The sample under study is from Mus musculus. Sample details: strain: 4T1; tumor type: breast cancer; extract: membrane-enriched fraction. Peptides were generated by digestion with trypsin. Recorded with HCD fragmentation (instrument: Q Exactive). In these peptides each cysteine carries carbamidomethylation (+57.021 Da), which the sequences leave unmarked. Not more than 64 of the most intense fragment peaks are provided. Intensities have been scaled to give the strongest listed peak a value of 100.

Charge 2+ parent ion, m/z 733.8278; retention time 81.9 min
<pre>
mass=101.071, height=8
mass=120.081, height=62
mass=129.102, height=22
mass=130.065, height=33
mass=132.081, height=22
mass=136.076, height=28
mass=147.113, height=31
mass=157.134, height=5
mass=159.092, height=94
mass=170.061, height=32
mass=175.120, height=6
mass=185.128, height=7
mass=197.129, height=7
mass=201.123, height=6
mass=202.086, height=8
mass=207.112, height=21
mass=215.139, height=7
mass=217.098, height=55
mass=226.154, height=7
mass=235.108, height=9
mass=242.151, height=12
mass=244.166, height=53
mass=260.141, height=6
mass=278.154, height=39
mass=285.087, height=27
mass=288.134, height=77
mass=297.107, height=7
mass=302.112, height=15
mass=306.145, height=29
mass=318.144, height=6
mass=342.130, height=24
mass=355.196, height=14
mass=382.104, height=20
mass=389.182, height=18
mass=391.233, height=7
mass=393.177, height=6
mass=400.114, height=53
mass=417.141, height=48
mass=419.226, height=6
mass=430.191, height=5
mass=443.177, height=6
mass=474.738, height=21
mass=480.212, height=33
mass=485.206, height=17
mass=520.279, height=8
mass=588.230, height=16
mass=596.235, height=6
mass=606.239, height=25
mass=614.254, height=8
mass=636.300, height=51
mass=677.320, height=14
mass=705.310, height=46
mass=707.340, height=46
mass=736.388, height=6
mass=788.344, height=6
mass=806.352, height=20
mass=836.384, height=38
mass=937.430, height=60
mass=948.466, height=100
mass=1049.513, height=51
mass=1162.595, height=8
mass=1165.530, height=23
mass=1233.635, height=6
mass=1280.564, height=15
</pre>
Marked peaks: y1-H2O+ 129.102; y1+ 147.113; imm. W 159.092; y2-H2O+ 260.141; y2+ 278.154; b2+ 302.112; y3+ 393.177; b3+ 417.141; y4+ 480.212; y6+ 636.300; y7+ 707.340; y8+ 836.384; y9+ 937.430; y11+ 1165.530; y12+ 1280.564
Possible identities:
* WDDLTEAGVSDMK (very high)
Chemical formula: C62H95N15O24S
Bond coverage: 11 of 12
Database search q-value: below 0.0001
Protein match: Podocalyxin (Podxl, Q9R0M4)
Position in protein: 377-389
Organism: Mus musculus
Measured neutral mass: 1465.641 Da
Order not shown by the fragments: G8-V9